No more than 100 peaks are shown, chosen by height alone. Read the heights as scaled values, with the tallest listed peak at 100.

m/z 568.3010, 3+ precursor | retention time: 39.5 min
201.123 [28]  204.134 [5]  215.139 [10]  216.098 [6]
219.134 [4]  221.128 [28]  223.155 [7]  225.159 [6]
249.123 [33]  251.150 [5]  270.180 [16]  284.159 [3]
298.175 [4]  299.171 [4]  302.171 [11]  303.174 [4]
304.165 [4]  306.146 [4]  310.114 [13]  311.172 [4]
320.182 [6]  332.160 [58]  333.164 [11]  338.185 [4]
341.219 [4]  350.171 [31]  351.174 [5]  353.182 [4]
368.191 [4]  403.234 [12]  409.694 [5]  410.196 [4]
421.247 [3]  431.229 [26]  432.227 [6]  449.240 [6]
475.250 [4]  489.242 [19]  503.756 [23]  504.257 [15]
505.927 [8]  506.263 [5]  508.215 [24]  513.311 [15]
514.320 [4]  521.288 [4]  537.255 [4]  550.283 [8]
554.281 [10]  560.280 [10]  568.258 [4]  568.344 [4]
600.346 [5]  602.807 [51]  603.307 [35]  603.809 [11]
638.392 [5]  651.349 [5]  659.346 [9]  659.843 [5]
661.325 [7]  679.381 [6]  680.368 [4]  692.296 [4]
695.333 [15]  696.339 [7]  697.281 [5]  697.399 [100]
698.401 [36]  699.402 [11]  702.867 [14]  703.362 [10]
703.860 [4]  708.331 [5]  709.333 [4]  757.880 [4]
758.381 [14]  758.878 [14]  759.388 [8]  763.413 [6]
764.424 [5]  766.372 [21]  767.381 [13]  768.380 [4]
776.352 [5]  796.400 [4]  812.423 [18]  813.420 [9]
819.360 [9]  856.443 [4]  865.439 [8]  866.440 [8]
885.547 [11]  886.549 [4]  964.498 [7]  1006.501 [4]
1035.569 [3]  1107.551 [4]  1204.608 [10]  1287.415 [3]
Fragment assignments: 513.31 -> y4, 600.35 -> y5, 812.42 -> y7, 1107.55 -> y9, 554.28 -> y9(2+), 1204.61 -> y10, 602.81 -> y10(2+), 659.35 -> y11(2+), 702.87 -> y12(2+), 299.17 -> b3, 697.40 -> b7, 1006.50 -> b9, 503.76 -> b9(2+), 757.88 -> y13-H2O(2+), 758.38 -> y13-NH3(2+), 368.19 -> b4-H2O, 679.38 -> b7-H2O, 680.37 -> b7-NH3, 298.18 -> internal-SLP, 508.22 -> internal-PTH(+57.02)D, 692.30 -> internal-PTH(+57.02)DPS, 504.26 -> b9(2+) iso1, 603.31 -> y10(2+) iso1, 603.81 -> y10(2+) iso2, 659.84 -> y11(2+) iso1, 698.40 -> b7 iso1, 699.40 -> b7 iso2, 703.36 -> y12(2+) iso1, 703.86 -> y12(2+) iso2, 758.88 -> y13-NH3(2+) iso1, 813.42 -> y7 iso1
Rank 1: GLQSLPTH(+57.02)DPSPLQR, likely
Neutral mass: 1701.881 Da

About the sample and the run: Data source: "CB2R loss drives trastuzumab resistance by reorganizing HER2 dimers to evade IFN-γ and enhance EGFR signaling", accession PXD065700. Sampled organism(s): Homo sapiens. Sample conditions: strain: HEK293T; material: cells; genotype: HER2 overexpression. The proteins were cleaved with trypsin. Spectra from Q Exactive, fragmentation method HCD.